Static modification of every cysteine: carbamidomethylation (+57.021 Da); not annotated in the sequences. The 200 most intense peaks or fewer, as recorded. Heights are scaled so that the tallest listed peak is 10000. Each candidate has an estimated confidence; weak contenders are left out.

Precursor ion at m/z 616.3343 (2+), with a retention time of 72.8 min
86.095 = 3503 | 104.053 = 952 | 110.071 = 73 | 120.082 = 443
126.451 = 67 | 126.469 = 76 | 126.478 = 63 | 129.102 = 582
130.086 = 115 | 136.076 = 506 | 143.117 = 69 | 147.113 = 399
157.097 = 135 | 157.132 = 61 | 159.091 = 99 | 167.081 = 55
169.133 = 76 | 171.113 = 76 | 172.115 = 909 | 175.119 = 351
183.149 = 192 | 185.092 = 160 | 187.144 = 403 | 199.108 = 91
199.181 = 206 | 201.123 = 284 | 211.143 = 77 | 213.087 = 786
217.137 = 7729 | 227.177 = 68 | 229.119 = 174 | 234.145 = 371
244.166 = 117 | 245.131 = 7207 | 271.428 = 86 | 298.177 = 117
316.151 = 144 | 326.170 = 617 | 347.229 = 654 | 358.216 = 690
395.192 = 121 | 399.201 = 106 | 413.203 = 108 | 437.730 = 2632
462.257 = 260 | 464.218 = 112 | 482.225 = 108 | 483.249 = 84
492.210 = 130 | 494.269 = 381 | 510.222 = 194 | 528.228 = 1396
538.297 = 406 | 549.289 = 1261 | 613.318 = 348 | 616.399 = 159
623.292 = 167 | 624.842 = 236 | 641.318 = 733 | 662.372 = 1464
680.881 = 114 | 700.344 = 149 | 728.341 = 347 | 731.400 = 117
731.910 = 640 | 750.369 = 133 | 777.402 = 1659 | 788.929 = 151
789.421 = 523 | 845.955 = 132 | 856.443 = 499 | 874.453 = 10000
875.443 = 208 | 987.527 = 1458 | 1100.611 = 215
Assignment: MLLPDISDLSK (confident)
Share of listed intensity explained: 85% | Backbone bonds with an ion: 10 of 10 | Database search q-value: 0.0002 | Protein match: Dipeptidyl-peptidase V (SMACR_04565, A0A8S9A5Q7) | Taxon: Sordaria macrospora | Neutral mass: 1230.654 Da
What each peak is: y1 (147.113) | y2 (234.145) | y3 (347.229) | y4 (462.257) | y5 (549.289) | y6 (662.372) | y7 (777.402) | y8 (874.453) | y8++ (437.730) | y9 (987.527) | y9++ (494.269) | y10 (1100.611) | b2 (245.131) | b3 (358.216) | y1-H2O (129.102) | y1-NH3 (130.086) | y8-H2O (856.443) | a2 (217.137) | internal LP-CO (183.149) | internal PD-CO (185.092) | internal LL-CO (199.181) | internal IS (201.123) | internal LP (211.143) | internal PD (213.087) | internal LL (227.177) | internal DI (229.119) | internal DIS (316.151) | internal LPD (326.170) | internal PDIS (413.203) | internal PDISD (528.228) | internal PDISDL (641.318) | imm L/I (86.095) | imm M (104.053)

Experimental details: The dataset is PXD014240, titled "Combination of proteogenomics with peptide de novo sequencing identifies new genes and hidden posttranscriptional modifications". Sample organism: Sordaria macrospora. The sample: strain: R19027 (wild type); genotype: wild type; genome: PRJNA391581; material: mycelium; time: 7 days; medium: BMM liquid medium; method: trypsin digestion, pH 8. The digesting enzyme was trypsin.